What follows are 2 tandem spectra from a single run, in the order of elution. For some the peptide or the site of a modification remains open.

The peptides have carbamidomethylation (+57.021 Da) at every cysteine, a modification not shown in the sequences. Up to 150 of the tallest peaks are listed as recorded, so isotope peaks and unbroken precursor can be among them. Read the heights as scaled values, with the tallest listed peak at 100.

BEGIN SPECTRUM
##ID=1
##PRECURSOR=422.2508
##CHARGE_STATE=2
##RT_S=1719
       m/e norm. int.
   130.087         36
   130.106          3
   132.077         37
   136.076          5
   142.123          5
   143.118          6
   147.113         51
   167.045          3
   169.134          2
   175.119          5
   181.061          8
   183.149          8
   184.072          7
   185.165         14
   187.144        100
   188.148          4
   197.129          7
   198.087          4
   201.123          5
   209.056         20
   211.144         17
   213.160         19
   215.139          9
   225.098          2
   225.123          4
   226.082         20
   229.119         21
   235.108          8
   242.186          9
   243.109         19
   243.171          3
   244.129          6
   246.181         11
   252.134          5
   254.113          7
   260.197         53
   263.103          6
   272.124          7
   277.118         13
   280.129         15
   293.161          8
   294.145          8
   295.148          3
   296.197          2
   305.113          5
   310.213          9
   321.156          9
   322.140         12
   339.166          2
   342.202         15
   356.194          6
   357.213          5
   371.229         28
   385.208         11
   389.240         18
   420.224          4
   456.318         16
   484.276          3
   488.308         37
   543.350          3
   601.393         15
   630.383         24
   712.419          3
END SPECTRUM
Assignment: NQLVELK, highly likely, 90%
Residues whose order the peaks leave open: N1-Q2
Assigned peaks: y1 = 147.113; y2 = 260.197; y3 = 389.240; y4 = 488.308; y5 = 601.393; b2 = 243.109; b3 = 356.194; y1-NH3 = 130.087; y2-H2O = 242.186; y2-NH3 = 243.171; y3-H2O = 371.229; y6-NH3 = 712.419; b2-H2O = 225.098; b2-NH3 = 226.082; b3-NH3 = 339.166; internal LVE = 342.202

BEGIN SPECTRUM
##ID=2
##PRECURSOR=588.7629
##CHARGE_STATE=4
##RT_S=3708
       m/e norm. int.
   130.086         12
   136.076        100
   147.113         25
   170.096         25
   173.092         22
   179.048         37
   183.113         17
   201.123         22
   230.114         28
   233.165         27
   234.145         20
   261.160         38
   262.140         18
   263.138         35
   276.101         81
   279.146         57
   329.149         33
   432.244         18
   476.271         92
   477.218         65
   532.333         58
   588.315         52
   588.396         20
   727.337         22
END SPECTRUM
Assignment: unidentified

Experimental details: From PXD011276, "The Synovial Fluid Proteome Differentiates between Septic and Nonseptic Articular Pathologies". The sample was obtained from Equus caballus. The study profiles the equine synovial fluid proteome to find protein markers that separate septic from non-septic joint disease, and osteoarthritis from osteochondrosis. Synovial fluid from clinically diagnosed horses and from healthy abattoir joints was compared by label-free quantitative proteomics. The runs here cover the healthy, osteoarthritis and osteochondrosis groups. Recorded for this sample: material: synovial fluid; health: healthy; collection: post mortem, abattoir; extract: ProteoMiner low-abundance protein enrichment, on-bead tryptic digest. Protease used: trypsin. What were the spectra measured on? Q Exactive.